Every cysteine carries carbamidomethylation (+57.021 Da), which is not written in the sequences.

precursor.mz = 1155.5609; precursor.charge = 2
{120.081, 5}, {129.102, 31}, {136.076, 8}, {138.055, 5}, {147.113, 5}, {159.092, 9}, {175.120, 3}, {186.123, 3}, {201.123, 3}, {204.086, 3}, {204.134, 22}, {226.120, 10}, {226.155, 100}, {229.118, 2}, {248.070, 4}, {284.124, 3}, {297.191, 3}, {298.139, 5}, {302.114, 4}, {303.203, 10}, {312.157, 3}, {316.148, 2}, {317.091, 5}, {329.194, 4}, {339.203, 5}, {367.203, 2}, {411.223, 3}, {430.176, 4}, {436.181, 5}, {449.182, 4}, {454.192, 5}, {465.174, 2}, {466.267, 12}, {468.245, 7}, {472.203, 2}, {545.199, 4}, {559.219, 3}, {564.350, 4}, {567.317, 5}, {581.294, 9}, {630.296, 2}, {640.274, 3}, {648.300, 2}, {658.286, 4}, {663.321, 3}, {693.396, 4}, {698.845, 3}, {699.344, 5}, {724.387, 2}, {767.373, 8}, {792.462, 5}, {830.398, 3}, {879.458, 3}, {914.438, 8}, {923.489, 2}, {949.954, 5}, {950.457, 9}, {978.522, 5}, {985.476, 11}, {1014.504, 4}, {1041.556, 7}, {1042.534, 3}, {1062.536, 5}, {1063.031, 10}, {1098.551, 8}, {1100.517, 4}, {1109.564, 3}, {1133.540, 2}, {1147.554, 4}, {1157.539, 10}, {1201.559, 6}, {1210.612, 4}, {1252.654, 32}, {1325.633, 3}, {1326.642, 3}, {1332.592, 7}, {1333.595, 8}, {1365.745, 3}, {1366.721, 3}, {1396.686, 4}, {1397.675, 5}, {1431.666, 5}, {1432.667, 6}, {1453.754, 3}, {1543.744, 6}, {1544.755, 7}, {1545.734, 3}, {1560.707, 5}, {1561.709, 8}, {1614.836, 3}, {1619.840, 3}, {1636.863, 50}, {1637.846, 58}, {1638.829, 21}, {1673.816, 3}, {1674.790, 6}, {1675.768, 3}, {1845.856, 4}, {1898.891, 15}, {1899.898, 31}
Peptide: DAPKPQLEVMTDAFWDYVGK
Match confidence: 99%
Monoisotopic mass: 2309.1038 Da
Precursor error: +1.5 ppm
Matched intensity: 44%
Bonds covered: 17 of 19
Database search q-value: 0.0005
Protein: Apolipoprotein A-IV (A0A8C4DD04)
Position in protein: 54-73
Organism: Dicentrarchus labrax
Neutral mass: 2309.107 Da
Peptide ends: one end was not made by the enzyme
Order taken from the database: D1-A2, P5-Q6
Ions assigned: 147.113 is y1+, 204.134 is y2+, 303.203 is y3+, 466.267 is y4+, 581.294 is y5+, 767.373 is y6+, 914.438 is y7+, 985.476 is y8+, 1100.517 is y9+, 1201.559 is y10+, 1332.592 is y11+, 1431.666 is y12+, 1560.707 is y13+, 1673.816 is y14+, 1898.891 is y16+, 949.954 is y16++, 1062.536 is y18++, 284.124 is b3+, 879.458 is b8+, 978.522 is b9+, 1109.564 is b10+, 1210.612 is b11+, 1325.633 is b12+, 663.321 is b12++, 1396.686 is b13+, 698.845 is b13++, 1543.744 is b14+, 129.102 is y1-H2O+, 186.123 is y2-H2O+, 658.286 is y11-NH3++, 297.191 is internal APK, 339.203 is internal PQL, 449.182 is internal FWD, 465.174 is internal WDY, 468.245 is internal PQLE, 564.350 is internal PKPQL, 567.317 is internal PQLEV, 693.396 is internal PKPQLE, 120.081 is imm. F, 136.076 is imm. Y, 159.092 is imm. W, 950.457 is y16++ M+1, 1063.031 is y18++ M+1, 1326.642 is b12+ M+1, 1333.595 is y11+ M+1, 1432.667 is y12+ M+1, 1544.755 is b14+ M+1, 1561.709 is y13+ M+1, 1899.898 is y16+ M+1

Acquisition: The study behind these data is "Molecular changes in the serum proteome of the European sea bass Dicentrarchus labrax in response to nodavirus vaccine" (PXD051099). The sample was sourced from Dicentrarchus labrax. Experimental condition: material: blood serum. The digestion used trypsin. Recorded on Orbitrap Exploris 480.